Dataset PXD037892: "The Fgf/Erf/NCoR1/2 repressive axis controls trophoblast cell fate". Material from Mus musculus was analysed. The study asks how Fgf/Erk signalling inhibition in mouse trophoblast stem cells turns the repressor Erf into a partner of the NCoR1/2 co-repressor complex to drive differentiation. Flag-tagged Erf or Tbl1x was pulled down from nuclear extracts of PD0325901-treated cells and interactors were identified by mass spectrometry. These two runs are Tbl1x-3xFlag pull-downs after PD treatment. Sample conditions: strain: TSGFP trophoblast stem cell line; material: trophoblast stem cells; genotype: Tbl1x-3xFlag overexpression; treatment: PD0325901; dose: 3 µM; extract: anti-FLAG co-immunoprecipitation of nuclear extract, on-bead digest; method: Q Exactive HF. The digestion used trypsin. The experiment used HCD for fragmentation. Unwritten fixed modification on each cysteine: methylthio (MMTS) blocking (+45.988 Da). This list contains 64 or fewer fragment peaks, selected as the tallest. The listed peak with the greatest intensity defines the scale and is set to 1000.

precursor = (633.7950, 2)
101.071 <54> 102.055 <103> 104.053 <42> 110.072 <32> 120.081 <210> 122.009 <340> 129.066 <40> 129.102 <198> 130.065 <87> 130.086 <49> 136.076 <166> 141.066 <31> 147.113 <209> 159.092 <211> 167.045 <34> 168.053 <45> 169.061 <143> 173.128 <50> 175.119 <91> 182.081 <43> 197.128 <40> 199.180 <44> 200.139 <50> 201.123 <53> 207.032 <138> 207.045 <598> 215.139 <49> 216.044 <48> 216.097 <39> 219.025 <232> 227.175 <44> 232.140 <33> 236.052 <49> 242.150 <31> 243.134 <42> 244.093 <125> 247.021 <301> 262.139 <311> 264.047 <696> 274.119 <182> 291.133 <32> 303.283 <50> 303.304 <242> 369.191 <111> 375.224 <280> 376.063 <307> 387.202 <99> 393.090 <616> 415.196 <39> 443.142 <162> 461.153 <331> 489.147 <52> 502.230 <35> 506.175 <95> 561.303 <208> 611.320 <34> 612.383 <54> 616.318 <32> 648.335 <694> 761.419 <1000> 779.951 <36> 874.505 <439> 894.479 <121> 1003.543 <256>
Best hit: CNEIISWLDK [99%]
Mods: only the fixed ones
Molecular formula: C55H87N13O17S2
Precursor mass error: -2.4 ppm
Share of listed intensity explained: 69%
From protein: Heat shock cognate 71 kDa protein (Hspa8, P63017)
Position in protein: 574-583
Species: Mus musculus
Measured neutral mass: 1265.575 Da
Residues whose order the peaks leave open: C1-N2
Fragment ions: 102.055 is immonium E; 122.009 is a1; 129.102 is y1-H2O; 130.086 is y1-NH3; 147.113 is y1; 159.092 is immonium W; 173.128 is int(IS-CO); 199.180 is int(II-CO); 201.123 is int(IS); 215.139 is int(EI-CO); 216.097 is int(NE-CO); 227.175 is int(II); 236.052 is a2; 243.134 is int(EI); 244.093 is int(NE); 247.021 is b2-NH3; 262.139 is y2; 264.047 is b2; 274.119 is int(SW); 369.191 is int(ISW-H2O); 375.224 is y3; 376.063 is b3-NH3; 387.202 is int(ISW); 393.090 is b3; 415.196 is int(WLD); 489.147 is b4-NH3; 502.230 is int(SWLD); 506.175 is b4; 561.303 is y4; 648.335 is y5; 761.419 is y6; 874.505 is y7; 1003.543 is y8